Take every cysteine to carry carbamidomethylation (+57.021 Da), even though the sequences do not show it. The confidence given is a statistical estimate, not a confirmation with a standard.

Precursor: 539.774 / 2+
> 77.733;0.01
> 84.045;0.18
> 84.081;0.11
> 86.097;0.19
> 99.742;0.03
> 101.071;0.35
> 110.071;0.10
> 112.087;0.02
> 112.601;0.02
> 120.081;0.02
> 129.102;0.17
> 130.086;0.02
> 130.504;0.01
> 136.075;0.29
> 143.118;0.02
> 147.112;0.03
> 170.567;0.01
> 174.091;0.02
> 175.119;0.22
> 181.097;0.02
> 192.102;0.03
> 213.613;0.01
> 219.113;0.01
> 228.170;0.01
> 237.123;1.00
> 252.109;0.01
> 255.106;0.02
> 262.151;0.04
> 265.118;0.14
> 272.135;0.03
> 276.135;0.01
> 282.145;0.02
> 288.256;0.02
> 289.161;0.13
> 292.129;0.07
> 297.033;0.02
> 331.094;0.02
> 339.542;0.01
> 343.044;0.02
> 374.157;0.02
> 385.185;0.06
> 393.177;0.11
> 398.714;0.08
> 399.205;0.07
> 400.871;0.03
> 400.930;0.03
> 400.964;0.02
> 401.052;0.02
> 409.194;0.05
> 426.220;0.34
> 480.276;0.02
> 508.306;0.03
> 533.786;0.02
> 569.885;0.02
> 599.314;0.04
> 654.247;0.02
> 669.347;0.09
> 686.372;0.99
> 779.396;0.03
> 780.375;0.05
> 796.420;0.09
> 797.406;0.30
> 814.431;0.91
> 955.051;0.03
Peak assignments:
- 175.119: y1 +R
- 289.161: y2 +N
- 426.220: y3 +H
- 686.372: y5 +FI
- 814.431: y6 +Q
- 265.118: b2 +TY
- 393.177: b3 +Q
- 272.135: y2-NH3
- 409.194: y3-NH3
- 669.347: y5-NH3
- 797.406: y6-NH3
- 399.205: y6-NH3(2+)
- 237.123: a2
- 252.109: internal HN
- 276.135: internal QF
- 292.129: internal YQ
- 84.045: immonium Q-NH3
- 86.097: immonium L/I
- 101.071: immonium Q
- 110.071: immonium H
- 112.087: immonium R-NH3
- 120.081: immonium F
- 136.075: immonium Y
Top hit: TYQFIHNR
Assignment confidence: secure, 99%
Intensity explained: 81%; Backbone bonds with an ion: 5 of 7; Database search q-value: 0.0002; Protein: 40S ribosomal protein S7 (G4VDK2); Position in protein: 77-84; Protein's organism: Schistosoma mansoni

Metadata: This one is from Schistosoma mansoni. Digestion protease: trypsin. Data were collected on Q Exactive HF.